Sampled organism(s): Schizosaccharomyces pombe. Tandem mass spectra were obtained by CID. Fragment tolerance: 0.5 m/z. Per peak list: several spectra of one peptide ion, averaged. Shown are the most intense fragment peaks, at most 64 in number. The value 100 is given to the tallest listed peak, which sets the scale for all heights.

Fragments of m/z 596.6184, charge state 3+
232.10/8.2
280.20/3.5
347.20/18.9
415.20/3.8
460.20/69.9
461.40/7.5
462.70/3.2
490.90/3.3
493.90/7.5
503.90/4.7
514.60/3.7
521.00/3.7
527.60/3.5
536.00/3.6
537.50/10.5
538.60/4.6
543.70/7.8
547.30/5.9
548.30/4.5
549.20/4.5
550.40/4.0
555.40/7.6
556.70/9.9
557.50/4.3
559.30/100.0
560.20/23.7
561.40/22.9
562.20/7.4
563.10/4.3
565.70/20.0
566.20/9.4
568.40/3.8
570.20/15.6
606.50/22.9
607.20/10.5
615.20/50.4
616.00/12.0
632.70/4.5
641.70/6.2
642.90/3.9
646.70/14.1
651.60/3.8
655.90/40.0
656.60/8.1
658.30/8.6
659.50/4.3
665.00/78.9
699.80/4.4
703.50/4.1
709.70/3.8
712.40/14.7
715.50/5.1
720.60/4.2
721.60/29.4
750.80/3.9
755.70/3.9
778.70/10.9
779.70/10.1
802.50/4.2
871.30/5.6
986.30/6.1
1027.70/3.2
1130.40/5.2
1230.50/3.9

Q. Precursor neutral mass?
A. 1786.833 Da, from (m/z − 1.00728) × 3.

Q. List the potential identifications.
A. STEHDSTLDSGVVIDGR
ID confidence: very high, 99%

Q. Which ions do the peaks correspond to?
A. 232.10: y2, 280.20: y5++, 347.20: y3, 460.20: y4, 461.40: y4 M+1, 493.90: b9++, 537.50: b10++, 556.70: b11-H2O++, 559.30: y5, 560.20: y5 M+1, 565.70: b11++, 570.20: b5, 606.50: b12-H2O++, 615.20: b12++, 655.90: b13-H2O++, 658.30: y6, 665.00: b13++, 712.40: b14-H2O++, 715.50: y7, 721.60: b14++, 778.70: b15++, 802.50: y8, 871.30: b8, 986.30: b9, 1130.40: b11